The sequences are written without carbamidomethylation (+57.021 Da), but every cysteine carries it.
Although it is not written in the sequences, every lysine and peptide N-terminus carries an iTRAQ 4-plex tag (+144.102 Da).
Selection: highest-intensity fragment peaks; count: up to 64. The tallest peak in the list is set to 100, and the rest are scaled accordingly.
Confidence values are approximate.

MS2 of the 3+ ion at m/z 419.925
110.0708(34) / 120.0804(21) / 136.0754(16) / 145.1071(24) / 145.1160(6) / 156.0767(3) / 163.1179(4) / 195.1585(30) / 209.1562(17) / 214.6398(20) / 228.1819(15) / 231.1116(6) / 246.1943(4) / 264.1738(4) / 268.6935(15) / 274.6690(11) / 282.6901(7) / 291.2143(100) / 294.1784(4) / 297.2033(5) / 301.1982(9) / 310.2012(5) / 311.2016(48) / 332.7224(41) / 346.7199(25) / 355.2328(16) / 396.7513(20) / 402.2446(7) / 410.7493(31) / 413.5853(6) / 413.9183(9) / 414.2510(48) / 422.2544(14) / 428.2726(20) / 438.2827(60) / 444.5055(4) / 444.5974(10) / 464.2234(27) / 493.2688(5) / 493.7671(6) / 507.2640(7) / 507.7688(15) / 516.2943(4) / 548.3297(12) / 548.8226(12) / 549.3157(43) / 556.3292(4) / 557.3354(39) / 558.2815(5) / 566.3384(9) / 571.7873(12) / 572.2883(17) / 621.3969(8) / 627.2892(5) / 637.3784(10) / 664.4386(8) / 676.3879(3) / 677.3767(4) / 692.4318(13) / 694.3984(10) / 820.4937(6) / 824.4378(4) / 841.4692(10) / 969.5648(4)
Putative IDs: {"KFGAQFK": "99%"}
Formula: C52[13C]9H96N13[15N]3O12
Calculated mass: 1256.7607 Da
Bond coverage: 6 of 6
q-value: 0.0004
Protein: Ataxin-2-like protein (ATXN2L, Q8WWM7)
Protein positions: 547-553
Taxon: Homo sapiens
Measured neutral mass: 1256.753 Da
Order taken from the database: none
Ions assigned:
110.0708(34) = ? / 120.0804(21) = imm(F) / 136.0754(16) = ? / 145.1071(24) = tag ion / 145.1160(6) = ? / 156.0767(3) = ? / 163.1179(4) = ? / 195.1585(30) = ? / 209.1562(17) = b1^2 / 214.6398(20) = ? / 228.1819(15) = ? / 231.1116(6) = ? / 246.1943(4) = ? / 264.1738(4) = ? / 268.6935(15) = ? / 274.6690(11) = ? / 282.6901(7) = b2^2 / 291.2143(100) = y1 / 294.1784(4) = ? / 297.2033(5) = ? / 301.1982(9) = ? / 310.2012(5) = ? / 311.2016(48) = b3^2 / 332.7224(41) = ? / 346.7199(25) = b4^2 / 355.2328(16) = ? / 396.7513(20) = ? / 402.2446(7) = ? / 410.7493(31) = b5^2 / 413.5853(6) = ? / 413.9183(9) = ? / 414.2510(48) = prec-17^3 / 422.2544(14) = ? / 428.2726(20) = ? / 438.2827(60) = y2 / 444.5055(4) = ? / 444.5974(10) = ? / 464.2234(27) = ? / 493.2688(5) = ? / 493.7671(6) = ? / 507.2640(7) = ? / 507.7688(15) = ? / 516.2943(4) = ? / 548.3297(12) = y3-18 / 548.8226(12) = ? / 549.3157(43) = y3-17 / 556.3292(4) = ? / 557.3354(39) = ? / 558.2815(5) = ? / 566.3384(9) = y3 / 571.7873(12) = ? / 572.2883(17) = ? / 621.3969(8) = b3 / 627.2892(5) = ? / 637.3784(10) = y4 / 664.4386(8) = a4 / 676.3879(3) = ? / 677.3767(4) = y5-17 / 692.4318(13) = b4 / 694.3984(10) = y5 / 820.4937(6) = b5 / 824.4378(4) = y6-17 / 841.4692(10) = y6 / 969.5648(4) = ?

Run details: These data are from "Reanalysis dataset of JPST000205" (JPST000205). Organism: Homo sapiens. The sample: strain: HCT116; material: cells; health: colorectal cancer; itraq mix: metastatic clone (116, 117) vs non-metastatic parent clone (114, 115). The peptides come from proteins digested with trypsin. Note that the instrument was LTQ Orbitrap Velos.